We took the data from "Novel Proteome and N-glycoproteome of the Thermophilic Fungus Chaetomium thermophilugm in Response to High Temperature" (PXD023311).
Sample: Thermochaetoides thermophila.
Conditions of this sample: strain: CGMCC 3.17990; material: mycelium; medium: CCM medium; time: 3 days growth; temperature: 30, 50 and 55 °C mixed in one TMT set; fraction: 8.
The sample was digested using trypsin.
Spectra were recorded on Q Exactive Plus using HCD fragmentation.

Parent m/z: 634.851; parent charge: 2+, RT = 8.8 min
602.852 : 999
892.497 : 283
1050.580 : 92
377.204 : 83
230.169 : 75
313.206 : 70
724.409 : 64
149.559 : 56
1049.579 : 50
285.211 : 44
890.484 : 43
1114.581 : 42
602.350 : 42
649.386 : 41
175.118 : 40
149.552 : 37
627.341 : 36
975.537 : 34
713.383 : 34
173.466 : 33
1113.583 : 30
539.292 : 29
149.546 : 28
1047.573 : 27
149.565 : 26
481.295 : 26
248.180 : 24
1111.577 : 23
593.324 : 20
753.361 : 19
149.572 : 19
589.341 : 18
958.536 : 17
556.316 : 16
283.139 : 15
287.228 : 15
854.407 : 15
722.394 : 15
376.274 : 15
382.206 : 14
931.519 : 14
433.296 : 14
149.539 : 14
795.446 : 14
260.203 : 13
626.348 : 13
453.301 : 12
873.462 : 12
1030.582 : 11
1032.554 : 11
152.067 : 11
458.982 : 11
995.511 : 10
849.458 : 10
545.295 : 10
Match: [+229.1629]-M[+15.9949]PAPAPGQVR
Chance of being right: 0.99
Monoisotopic mass: 1267.6910 Da; Matched intensity: 64%; Taxon: Chaetomium thermophilum; Stretches of unproven order: P4-A5, P6-Q8
Marked peaks: 175.118 -> y1, 556.316 -> y5, 724.409 -> y7, 795.446 -> y8, 892.497 -> y9, 377.204 -> b1, 545.295 -> b3, 713.383 -> b5, 995.511 -> b8, 539.292 -> y5-NH3, 481.295 -> b3-CH4SO, 649.386 -> b5-CH4SO, 931.519 -> b8-CH4SO, 1030.582 -> b9-CH4SO, 602.852 -> precursor-CH4SO++, 283.139 -> internal PGQ, 382.206 -> internal PGQV, 230.169 -> cleaved tag